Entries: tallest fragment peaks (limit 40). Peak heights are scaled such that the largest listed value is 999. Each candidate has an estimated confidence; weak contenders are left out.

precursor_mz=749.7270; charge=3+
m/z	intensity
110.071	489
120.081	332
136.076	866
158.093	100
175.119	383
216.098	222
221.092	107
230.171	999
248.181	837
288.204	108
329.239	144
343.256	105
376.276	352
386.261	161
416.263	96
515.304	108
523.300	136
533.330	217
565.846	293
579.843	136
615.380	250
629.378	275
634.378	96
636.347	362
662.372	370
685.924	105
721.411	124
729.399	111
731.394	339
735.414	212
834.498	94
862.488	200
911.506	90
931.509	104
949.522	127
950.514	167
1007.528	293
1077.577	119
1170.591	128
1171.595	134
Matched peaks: 175.119 [y1], 288.204 [y2], 416.263 [y3], 636.347 [y5], 735.414 [y6], 950.514 [y8], 1007.528 [y9], 1170.591 [y10], 329.239 [b1], 386.261 [b2], 533.330 [b3], 662.372 [b4], 862.488 [b6], 949.522 [b7], 1077.577 [b8], 158.093 [y1-NH3], 731.394 [b5-H2O], 931.509 [b7-H2O], 634.378 [a4], 834.498 [a6], 216.098 [internal-SQ], 221.092 [internal-YG], 120.081 [Imm-F], 136.076 [Imm-Y], 230.171 [whole tag], 1171.595 [y10 isotope]
Leading candidate: [TMT6plex]-VGFESLSQYGSQVGYQIR (99%)
Theoretical neutral mass: 2246.1534 Da
Source protein: Probable ATP-dependent RNA helicase DHX34 (DHX34, Q14147)
Position in protein: 224-241
Species: Homo sapiens
Observed mass: 2246.159 Da
Stretches of unproven order: S5-L6, S11-Q12, G14-Y15

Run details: The biological material was derived from Homo sapiens. FASP trypsin digestion, 6-plex TMT labelling, HPLC peptide fractionation, TiO2 phosphopeptide enrichment; nano-LC (EASY-nLC 1000) C18 gradient with formic acid/acetonitrile, Orbitrap Exploris 480, DDA top-15 HCD. Proteolytic enzyme: trypsin. The method of fragmentation was HCD.